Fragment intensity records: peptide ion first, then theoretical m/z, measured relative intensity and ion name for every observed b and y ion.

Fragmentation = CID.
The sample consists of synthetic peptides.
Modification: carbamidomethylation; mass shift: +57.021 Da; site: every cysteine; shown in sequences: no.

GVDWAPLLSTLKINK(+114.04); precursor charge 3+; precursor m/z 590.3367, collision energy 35
261.156 : 30 [y1]
272.124 : 60 [b3]
375.199 : 20 [y2]
415.758 : 20 [y6(2+)]
458.203 : 80 [b4]
459.274 : 40 [y7(2+)]
488.283 : 20 [y3]
515.816 : 10 [y8(2+)]
529.241 : 110 [b5]
572.358 : 70 [y9(2+)]
616.378 : 20 [y4]
620.885 : 460 [y10(2+)]
656.403 : 370 [y11(2+)]
697.906 : 10 [b13(2+)]
729.462 : 20 [y5]
749.443 : 270 [y12(2+)]
754.927 : 40 [b14(2+)]
806.956 : 999 [y13(2+)]
830.509 : 10 [y6]
917.541 : 10 [y7]
939.493 : 20 [b9]

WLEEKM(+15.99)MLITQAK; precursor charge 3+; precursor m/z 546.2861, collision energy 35
173.608 : 24 [y3(2+)]
218.150 : 24 [y2]
224.132 : 12 [y4(2+)]
280.674 : 35 [y5(2+)]
300.171 : 176 [b2]
337.216 : 24 [y6(2+)]
343.679 : 24 [b5(2+)]
346.208 : 47 [y3]
402.736 : 35 [y7(2+)]
417.197 : 35 [b6(2+)]
429.213 : 129 [b3]
447.256 : 423 [y4]
476.254 : 59 [y8(2+)]
482.717 : 235 [b7(2+)]
539.259 : 411 [b8(2+)]
540.301 : 576 [y9(2+)]
558.256 : 59 [b4]
560.340 : 858 [y5]
595.801 : 153 [b9(2+)]
604.823 : 223 [y10(2+)]
646.325 : 106 [b10(2+)]
669.344 : 999 [y11(2+)]
673.424 : 165 [y6]
686.351 : 24 [b5]
710.354 : 59 [b11(2+)]
725.886 : 353 [y12(2+)]
745.873 : 71 [b12(2+)]
804.465 : 47 [y7]
833.386 : 24 [b6]
964.427 : 47 [b7]
1077.511 : 24 [b8]

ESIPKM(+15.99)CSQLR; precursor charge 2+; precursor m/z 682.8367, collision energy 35
469.731 : 22 [y7(2+)]
503.294 : 11 [y4]
518.257 : 999 [y8(2+)]
574.799 : 79 [y9(2+)]
618.315 : 135 [y10(2+)]
663.324 : 45 [y5]
810.360 : 79 [y6]
938.455 : 22 [y7]
1035.507 : 202 [y8]

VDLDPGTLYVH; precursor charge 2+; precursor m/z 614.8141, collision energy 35
215.103 : 90 [b2]
255.145 : 10 [y2]
328.187 : 60 [b3]
393.711 : 170 [y7(2+)]
418.208 : 60 [y3]
443.214 : 430 [b4]
451.224 : 20 [y8(2+)]
507.766 : 60 [y9(2+)]
531.293 : 60 [y4]
540.266 : 50 [b5]
565.280 : 20 [y10(2+)]
597.288 : 60 [b6]
632.340 : 20 [y5]
689.362 : 70 [y6]
698.336 : 40 [b7]
786.414 : 999 [y7]
811.420 : 60 [b8]
901.441 : 180 [y8]
1014.525 : 110 [y9]
1073.551 : 20 [b10]
1129.552 : 20 [y10]

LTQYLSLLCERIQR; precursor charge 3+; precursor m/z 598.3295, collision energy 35
215.139 : 60 [b2]
343.198 : 30 [b3]
431.222 : 60 [y6(2+)]
487.764 : 100 [y7(2+)]
506.261 : 50 [b4]
544.306 : 100 [y8(2+)]
572.363 : 20 [y4]
587.822 : 370 [y9(2+)]
619.345 : 40 [b5]
644.364 : 300 [y10(2+)]
689.363 : 10 [b11(2+)]
706.377 : 10 [b6]
725.895 : 599 [y11(2+)]
789.925 : 999 [y12(2+)]
840.448 : 160 [y13(2+)]

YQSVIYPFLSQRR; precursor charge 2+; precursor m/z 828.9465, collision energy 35
292.129 : 818 [b2]
331.220 : 91 [y2]
379.161 : 212 [b3]
452.262 : 303 [y7(2+)]
459.279 : 91 [y3]
478.230 : 121 [b4]
533.793 : 515 [y8(2+)]
546.311 : 242 [y4]
590.335 : 363 [y9(2+)]
591.314 : 91 [b5]
639.870 : 272 [y10(2+)]
659.395 : 212 [y5]
683.385 : 787 [y11(2+)]
747.415 : 545 [y12(2+)]
754.377 : 333 [b6]
806.463 : 363 [y6]
903.516 : 999 [y7]
1066.579 : 575 [y8]
1111.582 : 61 [b9]
1179.663 : 363 [y9]
1278.732 : 61 [y10]
1365.764 : 182 [y11]
1482.774 : 484 [b12]

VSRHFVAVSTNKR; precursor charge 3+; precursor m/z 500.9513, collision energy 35
175.119 : 80 [y1]
187.108 : 10 [b2]
209.132 : 10 [y3(2+)]
240.638 : 10 [b4(2+)]
259.656 : 20 [y4(2+)]
303.214 : 150 [y2]
314.172 : 310 [b5(2+)]
343.209 : 40 [b3]
352.706 : 150 [y6(2+)]
363.706 : 609 [b6(2+)]
388.225 : 240 [y7(2+)]
399.224 : 999 [b7(2+)]
417.257 : 80 [y3]
437.759 : 90 [y8(2+)]
448.759 : 430 [b8(2+)]
480.268 : 140 [b4]
492.275 : 290 [b9(2+)]
511.293 : 30 [y9(2+)]
518.305 : 210 [y4]
542.799 : 10 [b10(2+)]
579.823 : 60 [y10(2+)]
599.820 : 30 [b11(2+)]
605.337 : 839 [y5]
627.336 : 200 [b5]
657.873 : 30 [y11(2+)]
663.867 : 30 [b12(2+)]
701.389 : 70 [y12(2+)]
704.405 : 350 [y6]
726.405 : 150 [b6]
775.442 : 549 [y7]
797.442 : 180 [b7]
874.510 : 50 [y8]
896.510 : 50 [b8]

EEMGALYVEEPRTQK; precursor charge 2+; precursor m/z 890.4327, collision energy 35
376.219 : 22 [y3]
390.133 : 11 [b3]
447.154 : 11 [b4]
493.767 : 11 [y8(2+)]
518.192 : 54 [b5]
532.320 : 22 [y4]
575.299 : 22 [y9(2+)]
629.373 : 999 [y5]
631.276 : 174 [b6]
667.359 : 65 [y11(2+)]
695.870 : 163 [y12(2+)]
702.827 : 22 [b12(2+)]
753.351 : 11 [b13(2+)]
758.416 : 413 [y6]
761.390 : 456 [y13(2+)]
794.339 : 109 [b7]
817.380 : 54 [b14(2+)]
825.911 : 206 [y14(2+)]
893.407 : 22 [b8]
986.527 : 597 [y8]
1022.450 : 119 [b9]
1149.590 : 652 [y9]
1151.493 : 217 [b10]
1262.674 : 228 [y10]
1333.711 : 22 [y11]
1390.733 : 43 [y12]
1404.646 : 22 [b12]
1505.694 : 11 [b13]
1521.773 : 11 [y13]
1633.753 : 33 [b14]

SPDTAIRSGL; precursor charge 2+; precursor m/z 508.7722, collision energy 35
185.092 : 140 [b2]
189.123 : 62 [y2]
276.155 : 78 [y3]
300.119 : 297 [b3]
359.216 : 31 [y7(2+)]
371.198 : 78 [b7(2+)]
401.167 : 281 [b4]
414.714 : 62 [b8(2+)]
416.730 : 62 [y8(2+)]
432.257 : 640 [y4]
443.225 : 546 [b9(2+)]
465.256 : 531 [y9(2+)]
472.204 : 359 [b5]
545.341 : 999 [y5]
585.288 : 172 [b6]
616.378 : 796 [y6]
717.425 : 593 [y7]
741.389 : 203 [b7]
828.421 : 78 [b8]
832.452 : 437 [y8]
885.442 : 250 [b9]
929.505 : 16 [y9]

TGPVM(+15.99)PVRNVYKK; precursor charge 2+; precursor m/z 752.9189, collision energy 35
438.271 : 285 [y3]
502.233 : 143 [b5]
534.287 : 285 [b10(2+)]
615.819 : 285 [b11(2+)]
673.884 : 428 [y11(2+)]
679.866 : 714 [b12(2+)]
698.354 : 285 [b7]
1003.605 : 999 [y8]
1067.567 : 571 [b10]
1230.630 : 999 [b11]
1358.725 : 143 [b12]

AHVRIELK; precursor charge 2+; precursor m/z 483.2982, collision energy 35
147.113 : 50 [y1]
209.103 : 130 [b2]
260.197 : 410 [y2]
308.172 : 40 [b3]
353.703 : 80 [b6(2+)]
389.239 : 20 [y3]
410.245 : 140 [b7(2+)]
447.780 : 100 [y7(2+)]
464.273 : 70 [b4]
502.324 : 20 [y4]
577.357 : 40 [b5]
658.425 : 90 [y5]
706.399 : 999 [b6]
757.493 : 210 [y6]
819.484 : 340 [b7]

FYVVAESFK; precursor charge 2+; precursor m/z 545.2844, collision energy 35
311.139 : 549 [b2]
381.213 : 50 [y3]
390.219 : 10 [y7(2+)]
410.207 : 270 [b3]
471.750 : 50 [y8(2+)]
509.276 : 130 [b4]
510.256 : 120 [y4]
580.313 : 40 [b5]
581.293 : 270 [y5]
680.361 : 529 [y6]
709.356 : 30 [b6]
779.430 : 999 [y7]
796.388 : 10 [b7]
942.493 : 30 [y8]
943.456 : 20 [b8]

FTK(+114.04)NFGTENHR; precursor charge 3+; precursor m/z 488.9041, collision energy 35
175.119 : 50 [y1]
213.614 : 40 [y3(2+)]
249.123 : 140 [b2]
278.135 : 40 [y4(2+)]
312.178 : 60 [y2]
328.659 : 80 [y5(2+)]
357.170 : 110 [y6(2+)]
376.690 : 30 [b5(2+)]
405.201 : 20 [b6(2+)]
426.221 : 180 [y3]
430.704 : 100 [y7(2+)]
455.725 : 40 [b7(2+)]
520.246 : 20 [b8(2+)]
555.263 : 170 [y4]
577.267 : 20 [b9(2+)]
605.304 : 40 [b4]
608.794 : 999 [y9(2+)]
645.797 : 40 [b10(2+)]
656.311 : 160 [y5]
659.318 : 330 [y10(2+)]
713.333 : 150 [y6]
752.373 : 30 [b5]
809.394 : 30 [b6]
860.401 : 20 [y7]
910.442 : 10 [b7]
1039.484 : 10 [b8]

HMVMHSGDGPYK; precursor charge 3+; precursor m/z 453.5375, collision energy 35
147.113 : 20 [y1]
269.107 : 50 [b2]
318.653 : 90 [y6(2+)]
362.169 : 60 [y7(2+)]
368.175 : 30 [b3]
390.668 : 30 [b7(2+)]
430.698 : 50 [y8(2+)]
448.181 : 999 [b8(2+)]
464.250 : 70 [y4]
476.692 : 20 [b9(2+)]
499.216 : 70 [b4]
525.218 : 40 [b10(2+)]
545.753 : 50 [y10(2+)]
579.277 : 20 [y5]
606.750 : 60 [b11(2+)]
611.273 : 80 [y11(2+)]
636.274 : 60 [b5]
723.331 : 110 [y7]